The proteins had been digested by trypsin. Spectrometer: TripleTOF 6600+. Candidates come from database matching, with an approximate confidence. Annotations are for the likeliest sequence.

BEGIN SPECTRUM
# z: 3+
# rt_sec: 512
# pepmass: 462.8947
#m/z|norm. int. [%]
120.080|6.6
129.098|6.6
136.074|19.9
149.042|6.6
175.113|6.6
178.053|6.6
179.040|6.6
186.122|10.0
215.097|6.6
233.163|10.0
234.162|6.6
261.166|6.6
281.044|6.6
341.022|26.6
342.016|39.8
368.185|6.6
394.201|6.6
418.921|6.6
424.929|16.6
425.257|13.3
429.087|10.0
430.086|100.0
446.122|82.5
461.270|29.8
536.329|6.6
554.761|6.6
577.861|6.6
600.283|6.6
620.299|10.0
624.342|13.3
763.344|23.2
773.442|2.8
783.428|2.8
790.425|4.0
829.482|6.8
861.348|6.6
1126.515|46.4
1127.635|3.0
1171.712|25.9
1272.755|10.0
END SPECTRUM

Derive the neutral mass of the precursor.
Mass (neutral) 1385.662 Da, computed as (m/z − 1.00728) × 3.

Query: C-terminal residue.
Lysine, i.e. K.

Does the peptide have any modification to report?
No.

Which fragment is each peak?
  461.270 y4
  624.342 y5
  394.201 y6 2+
  1126.515 y9
  620.299 y10 2+
  600.283 b5
  763.344 b6
  554.761 y9-H2O 2+
  233.163 a2
  120.080 F immonium
  136.074 Y immonium

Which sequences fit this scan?
FLHSDYYGKEK 99%